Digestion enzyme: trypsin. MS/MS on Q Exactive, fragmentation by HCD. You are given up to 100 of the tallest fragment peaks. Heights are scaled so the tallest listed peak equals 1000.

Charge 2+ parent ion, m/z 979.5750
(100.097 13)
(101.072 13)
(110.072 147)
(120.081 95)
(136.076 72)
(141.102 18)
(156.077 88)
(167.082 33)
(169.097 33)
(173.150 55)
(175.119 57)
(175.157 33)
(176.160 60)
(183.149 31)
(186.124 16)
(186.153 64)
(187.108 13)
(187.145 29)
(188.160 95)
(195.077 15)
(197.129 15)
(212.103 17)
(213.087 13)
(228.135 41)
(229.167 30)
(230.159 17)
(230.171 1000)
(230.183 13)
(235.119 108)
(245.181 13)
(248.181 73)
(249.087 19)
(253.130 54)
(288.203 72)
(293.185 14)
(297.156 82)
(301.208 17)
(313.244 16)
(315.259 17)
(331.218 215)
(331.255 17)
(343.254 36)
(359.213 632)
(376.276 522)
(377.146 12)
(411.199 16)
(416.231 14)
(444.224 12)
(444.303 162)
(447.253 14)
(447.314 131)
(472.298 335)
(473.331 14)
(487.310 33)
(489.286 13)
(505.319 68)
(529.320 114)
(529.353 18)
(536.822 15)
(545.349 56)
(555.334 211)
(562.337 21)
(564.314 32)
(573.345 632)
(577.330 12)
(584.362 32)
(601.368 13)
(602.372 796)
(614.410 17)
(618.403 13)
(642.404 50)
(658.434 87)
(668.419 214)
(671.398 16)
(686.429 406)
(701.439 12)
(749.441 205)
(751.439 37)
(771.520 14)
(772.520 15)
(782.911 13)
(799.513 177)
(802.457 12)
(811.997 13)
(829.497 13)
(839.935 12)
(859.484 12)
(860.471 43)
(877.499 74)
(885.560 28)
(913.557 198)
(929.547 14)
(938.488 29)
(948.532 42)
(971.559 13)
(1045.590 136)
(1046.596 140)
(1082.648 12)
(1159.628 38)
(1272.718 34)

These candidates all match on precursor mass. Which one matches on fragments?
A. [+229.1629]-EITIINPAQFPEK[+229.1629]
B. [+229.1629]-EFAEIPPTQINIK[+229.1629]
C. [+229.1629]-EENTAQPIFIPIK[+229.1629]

Answer A: [+229.1629]-EITIINPAQFPEK[+229.1629]. Looking at matched b and y ions, we get 15 for A, 3 for B and 2 for C.

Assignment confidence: 0.99
Annotation:
y1: 376.276
y2: 505.319
y3: 602.372
y4: 749.441
y5: 877.499
y6: 948.532
y7: 1045.590
y8: 1159.628
y9: 1272.718
b1: 359.213
b2: 472.298
b3: 573.345
b4: 686.429
b5: 799.513
b6: 913.557
y2-H2O: 487.310
y3-H2O: 584.362
y5-H2O: 859.484
y5-NH3: 860.471
b3-H2O: 555.334
b4-H2O: 668.419
a1: 331.218
a2: 444.303
a3: 545.349
a4: 658.434
a5: 771.520
a6: 885.560
PA-CO internal: 141.102
PA internal: 169.097
NP internal: 212.103
IN internal: 228.135
PAQ internal: 297.156
NPAQ internal: 411.199
PAQF internal: 444.224
immonium Q: 101.072
immonium F: 120.081
tag ion: 230.171
y7+i: 1046.596